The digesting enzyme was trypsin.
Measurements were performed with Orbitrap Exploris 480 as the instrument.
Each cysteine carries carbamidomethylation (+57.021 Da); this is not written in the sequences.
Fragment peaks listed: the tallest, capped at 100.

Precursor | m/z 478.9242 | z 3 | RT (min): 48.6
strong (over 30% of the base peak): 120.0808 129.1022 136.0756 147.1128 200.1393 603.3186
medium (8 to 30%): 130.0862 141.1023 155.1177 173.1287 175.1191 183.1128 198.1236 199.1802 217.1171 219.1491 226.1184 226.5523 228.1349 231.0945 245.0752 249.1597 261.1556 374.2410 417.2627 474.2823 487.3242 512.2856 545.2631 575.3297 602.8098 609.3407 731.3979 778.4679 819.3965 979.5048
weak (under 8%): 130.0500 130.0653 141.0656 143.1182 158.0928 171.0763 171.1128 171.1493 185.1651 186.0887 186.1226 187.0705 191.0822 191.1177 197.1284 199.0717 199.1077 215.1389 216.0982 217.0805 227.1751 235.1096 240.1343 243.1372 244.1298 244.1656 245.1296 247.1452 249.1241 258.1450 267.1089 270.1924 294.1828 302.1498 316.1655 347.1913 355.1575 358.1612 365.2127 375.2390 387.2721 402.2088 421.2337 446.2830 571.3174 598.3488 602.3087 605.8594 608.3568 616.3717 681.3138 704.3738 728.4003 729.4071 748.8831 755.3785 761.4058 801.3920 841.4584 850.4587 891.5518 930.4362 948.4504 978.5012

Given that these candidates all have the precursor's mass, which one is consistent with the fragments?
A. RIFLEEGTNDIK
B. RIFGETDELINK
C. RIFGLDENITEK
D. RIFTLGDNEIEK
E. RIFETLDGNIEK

B fits best.

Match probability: 0.99
Interpreted peaks:
m/z 147.1128: y1
m/z 261.1556: y2
m/z 374.2410: y3
m/z 487.3242: y4
m/z 244.1656: y4(2+)
m/z 616.3717: y5
m/z 731.3979: y6
m/z 270.1924: b2
m/z 417.2627: b3
m/z 474.2823: b4
m/z 603.3186: b5
m/z 704.3738: b6
m/z 819.3965: b7
m/z 948.4504: b8
m/z 129.1022: y1-H2O
m/z 130.0862: y1-NH3
m/z 244.1298: y2-NH3
m/z 598.3488: y5-H2O
m/z 801.3920: b7-H2O
m/z 930.4362: b8-H2O
m/z 575.3297: a5
m/z 358.1612: int. DEL
m/z 120.0808: imm F